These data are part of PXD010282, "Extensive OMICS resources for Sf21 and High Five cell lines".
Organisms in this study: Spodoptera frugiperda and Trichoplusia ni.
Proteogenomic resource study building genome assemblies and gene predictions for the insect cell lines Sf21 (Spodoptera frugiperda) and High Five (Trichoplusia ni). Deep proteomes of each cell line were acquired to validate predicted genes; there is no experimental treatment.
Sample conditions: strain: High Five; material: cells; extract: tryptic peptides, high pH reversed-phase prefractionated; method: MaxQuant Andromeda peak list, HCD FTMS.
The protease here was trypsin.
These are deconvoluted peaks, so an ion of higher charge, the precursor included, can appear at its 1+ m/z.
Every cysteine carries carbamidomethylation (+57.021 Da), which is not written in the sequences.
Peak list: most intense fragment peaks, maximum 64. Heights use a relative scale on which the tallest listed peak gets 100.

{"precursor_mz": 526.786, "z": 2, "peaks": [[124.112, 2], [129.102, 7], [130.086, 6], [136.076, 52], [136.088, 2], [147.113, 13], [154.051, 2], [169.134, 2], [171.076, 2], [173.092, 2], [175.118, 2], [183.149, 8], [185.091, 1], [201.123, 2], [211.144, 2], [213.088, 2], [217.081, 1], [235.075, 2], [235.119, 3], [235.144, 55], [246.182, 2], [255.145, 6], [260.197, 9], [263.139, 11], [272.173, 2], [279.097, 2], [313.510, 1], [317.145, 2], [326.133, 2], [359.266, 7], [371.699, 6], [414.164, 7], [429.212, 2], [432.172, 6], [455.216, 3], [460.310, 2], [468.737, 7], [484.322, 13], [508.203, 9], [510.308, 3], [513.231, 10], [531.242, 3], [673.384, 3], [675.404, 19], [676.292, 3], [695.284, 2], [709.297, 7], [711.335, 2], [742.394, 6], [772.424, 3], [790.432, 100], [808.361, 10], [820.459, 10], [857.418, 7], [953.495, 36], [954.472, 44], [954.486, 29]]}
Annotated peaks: 790.432 = y7 | 235.144 = a2 | 136.076 = immonium Y | 953.495 = y8 | 675.404 = y6 | 147.113 = y1 | 263.139 = b2 | 260.197 = y2 | 359.266 = y3 | 129.102 = y1-H2O | 468.737 = y8-NH3^2 | 130.086 = y1-NH3 | 432.172 = internal-DTNT | 772.424 = y7-H2O | 676.292 = b6-H2O | 460.310 = y4 | 317.145 = internal-TNT | 201.123 = internal-TV | 279.097 = internal-YD | 217.081 = internal-DT
Peptide matches:
#1 VYDTNTVLK (prob. 99%)
Modified residues: none; Intensity explained: 61%; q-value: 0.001